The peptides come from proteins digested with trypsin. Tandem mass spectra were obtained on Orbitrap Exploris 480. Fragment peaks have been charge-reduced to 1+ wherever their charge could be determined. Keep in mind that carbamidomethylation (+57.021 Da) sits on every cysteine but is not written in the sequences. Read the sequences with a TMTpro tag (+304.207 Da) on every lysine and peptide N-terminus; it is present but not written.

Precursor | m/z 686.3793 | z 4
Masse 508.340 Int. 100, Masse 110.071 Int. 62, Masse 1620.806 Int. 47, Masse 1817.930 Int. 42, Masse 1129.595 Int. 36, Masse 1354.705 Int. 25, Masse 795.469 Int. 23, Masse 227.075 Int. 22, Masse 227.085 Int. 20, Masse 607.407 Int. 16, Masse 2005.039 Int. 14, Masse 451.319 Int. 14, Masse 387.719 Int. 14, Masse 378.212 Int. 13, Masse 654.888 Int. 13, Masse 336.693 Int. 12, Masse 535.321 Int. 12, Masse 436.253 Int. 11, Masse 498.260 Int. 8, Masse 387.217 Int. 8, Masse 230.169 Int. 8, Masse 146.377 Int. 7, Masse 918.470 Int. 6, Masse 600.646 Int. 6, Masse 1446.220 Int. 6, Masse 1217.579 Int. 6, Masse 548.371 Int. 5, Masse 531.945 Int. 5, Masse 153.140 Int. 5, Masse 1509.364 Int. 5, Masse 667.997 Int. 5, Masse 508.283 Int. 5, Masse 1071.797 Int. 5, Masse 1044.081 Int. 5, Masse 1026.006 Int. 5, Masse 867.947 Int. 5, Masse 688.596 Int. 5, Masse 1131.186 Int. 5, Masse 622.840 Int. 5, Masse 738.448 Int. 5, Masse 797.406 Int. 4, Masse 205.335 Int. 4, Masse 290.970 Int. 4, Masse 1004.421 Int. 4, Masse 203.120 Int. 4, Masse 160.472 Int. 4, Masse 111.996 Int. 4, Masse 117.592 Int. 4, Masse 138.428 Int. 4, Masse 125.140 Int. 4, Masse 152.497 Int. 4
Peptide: MVHTLENPQHEITIGMVGK
Assignment confidence: secure, 99%
Close rivals: nothing close
Monoisotopic mass: 2741.4854 Da; Error: +1.0 ppm; Bond coverage: 13 of 18; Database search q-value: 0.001; Observed mass: 2741.488 Da; Residues the ladder does not order: L5-E6, P8-Q9, H10-E11, I12-I14
Peak identities:
- 110.071: Imm-H
- 336.693: b3^2
- 378.212: b4-18^2
- 387.217: b4^2
- 436.253: b1
- 451.319: y1
- 508.283: b6^2
- 508.340: y2
- 535.321: b2
- 607.407: y3
- 738.448: y4
- 795.469: y5
- 1129.595: b7
- 1354.705: b9
- 1620.806: b11
- 2005.039: b15